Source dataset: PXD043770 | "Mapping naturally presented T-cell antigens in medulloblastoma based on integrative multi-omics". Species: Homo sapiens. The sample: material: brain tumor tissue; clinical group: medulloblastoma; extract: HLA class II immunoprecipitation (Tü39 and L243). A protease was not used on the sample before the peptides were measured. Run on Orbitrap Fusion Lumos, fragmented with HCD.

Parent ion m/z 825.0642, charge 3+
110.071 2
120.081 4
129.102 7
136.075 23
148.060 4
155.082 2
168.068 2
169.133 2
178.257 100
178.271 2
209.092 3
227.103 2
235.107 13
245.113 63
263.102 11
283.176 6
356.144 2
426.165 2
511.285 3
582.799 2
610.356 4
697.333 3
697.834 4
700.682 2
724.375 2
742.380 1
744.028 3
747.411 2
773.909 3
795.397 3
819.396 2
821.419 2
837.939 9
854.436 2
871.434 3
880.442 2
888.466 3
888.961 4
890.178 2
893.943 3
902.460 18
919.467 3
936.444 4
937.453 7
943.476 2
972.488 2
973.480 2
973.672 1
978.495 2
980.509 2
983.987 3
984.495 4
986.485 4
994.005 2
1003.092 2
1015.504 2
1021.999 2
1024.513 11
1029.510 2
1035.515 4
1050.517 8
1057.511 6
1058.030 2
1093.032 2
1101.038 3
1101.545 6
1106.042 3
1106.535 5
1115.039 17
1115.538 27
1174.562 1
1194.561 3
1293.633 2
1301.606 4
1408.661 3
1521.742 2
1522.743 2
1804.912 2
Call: DFYPGKIDVHWTRAGEVQEPE
Confidence in the match: confident, 99%
Close rivals: n/a
Mods: none
Formula: C112H161N29O35
Theoretical neutral mass: 2472.1710 Da
Backbone bonds with an ion: 11 of 20
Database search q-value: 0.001
Protein: Zinc-alpha-2-glycoprotein (AZGP1, P25311)
Position in protein: 229-249
Taxon: Homo sapiens
Measured neutral mass: 2472.171 Da
Fragment ions: 245.113: y2; 1115.538: y10; 136.075: immonium Y; 1115.039: b19 2+; 235.107: a2; 1024.513: y18 2+; 263.102: b2; 1050.517: b18 2+; 283.176: internal PGK; 1106.535: b19-NH3 2+; 148.060: y1; 936.444: b8; 986.485: b17 2+; 610.356: internal PGKIDV; 1035.515: b9; 120.081: immonium F; 1301.606: y11; 511.285: internal PGKID; 1106.042: y19 2+; 356.144: y3-H2O; 227.103: y2-H2O; 426.165: b3; 821.419: b7; 1015.504: y18-H2O 2+; 110.071: immonium H; 155.082: internal PG